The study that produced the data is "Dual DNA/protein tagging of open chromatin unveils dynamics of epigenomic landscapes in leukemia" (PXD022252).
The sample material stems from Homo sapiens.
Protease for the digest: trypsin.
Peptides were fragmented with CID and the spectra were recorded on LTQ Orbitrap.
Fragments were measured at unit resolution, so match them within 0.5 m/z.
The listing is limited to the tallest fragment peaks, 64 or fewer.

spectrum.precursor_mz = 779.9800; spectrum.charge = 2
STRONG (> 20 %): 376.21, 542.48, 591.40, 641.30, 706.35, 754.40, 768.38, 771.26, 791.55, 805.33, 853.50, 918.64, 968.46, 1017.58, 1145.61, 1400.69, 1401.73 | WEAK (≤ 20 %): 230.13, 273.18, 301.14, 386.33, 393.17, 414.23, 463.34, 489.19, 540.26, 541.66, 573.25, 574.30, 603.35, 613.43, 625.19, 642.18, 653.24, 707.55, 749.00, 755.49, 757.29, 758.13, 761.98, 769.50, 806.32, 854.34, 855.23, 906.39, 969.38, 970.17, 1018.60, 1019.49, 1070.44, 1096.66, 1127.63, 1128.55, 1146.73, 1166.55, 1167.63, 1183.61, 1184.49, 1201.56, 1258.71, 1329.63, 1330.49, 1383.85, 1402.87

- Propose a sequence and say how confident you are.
  (tmt)-ALQVLVDQSK(tmt)
Probability correct: 0.99
Alternative assignments: none in contention

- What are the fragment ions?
  376.21	y1
463.34	y2
591.40	y3
706.35	y4
805.33	y5
918.64	y6
1017.58	y7
1145.61	y8
1258.71	y9
301.14	b1
414.23	b2
542.48	b3
641.30	b4
754.40	b5
853.50	b6
968.46	b7
1096.66	b8
1183.61	b9
574.30	y3-NH3
1127.63	y8-H2O
1128.55	y8-NH3
1166.55	b9-NH3
273.18	a1
386.33	a2
613.43	a4
573.25	y3-H2O or y8++
771.26	prec-H2O++
642.18	b4 isotope
755.49	b5 isotope
806.32	y5 isotope
854.34	b6 isotope
969.38	b7 isotope
1018.60	y7 isotope
1146.73	y8 isotope
1167.63	b9-NH3 isotope
1184.49	b9 isotope

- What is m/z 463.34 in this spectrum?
  m/z 463.34 corresponds to y2, i.e. the last 2 residues (SK), charge 1+.

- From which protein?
  Vam6/Vps39-like protein (VPS39, Q96JC1), residues 518 to 527.

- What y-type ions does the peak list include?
  y1, y2, y3, y4, y5, y6, y7, y8 and y9.